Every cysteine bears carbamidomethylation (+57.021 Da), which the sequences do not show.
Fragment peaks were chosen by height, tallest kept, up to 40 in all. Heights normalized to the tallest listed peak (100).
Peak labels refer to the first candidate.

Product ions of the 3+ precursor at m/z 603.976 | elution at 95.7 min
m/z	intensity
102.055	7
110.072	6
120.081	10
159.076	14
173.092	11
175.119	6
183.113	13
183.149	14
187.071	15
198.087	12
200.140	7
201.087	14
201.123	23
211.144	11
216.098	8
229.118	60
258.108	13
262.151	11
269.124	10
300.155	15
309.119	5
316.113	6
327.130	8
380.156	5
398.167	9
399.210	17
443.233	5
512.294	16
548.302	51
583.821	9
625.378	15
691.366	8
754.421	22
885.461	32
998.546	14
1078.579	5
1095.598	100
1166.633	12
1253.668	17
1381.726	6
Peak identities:
175.119 y1 +R
262.151 y2 +S
399.210 y3 +H
512.294 y4 +L
625.378 y5 +L
754.421 y6 +E
885.461 y7 +M
443.233 y7++
998.546 y8 +L
1095.598 y9 +P
548.302 y9++
1166.633 y10 +A
583.821 y10++
1253.668 y11 +S
1381.726 y13 +GA
691.366 y13++
229.118 b2 +ID
300.155 b3 +A
1078.579 y9-NH3
201.123 a2
159.076 internal AS
173.092 internal AE-CO
183.149 internal PL-CO
187.071 internal DA
198.087 internal GAS-H2O
201.087 internal AE
211.144 internal PL
216.098 internal GAS
258.108 internal AEG
316.113 internal DAE
102.055 Imm-E
110.072 Imm-H
Leading candidate: IDAEGASAPLMELLHSR (prob. 0.99)
Molecular formula: C77H128N22O26S; Monoisotopic mass: 1808.9091 Da; Share of listed intensity explained: 90%; Source protein: Junction plakoglobin (JUP, P14923); Protein's organism: Homo sapiens

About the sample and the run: The sample was prepared from Homo sapiens. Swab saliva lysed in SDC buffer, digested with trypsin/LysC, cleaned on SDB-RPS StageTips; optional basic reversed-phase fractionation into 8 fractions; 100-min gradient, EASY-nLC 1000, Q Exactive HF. Conditions of this sample: material: saliva; clinical group: healthy; fraction: 5. Precursor fragmentation: HCD.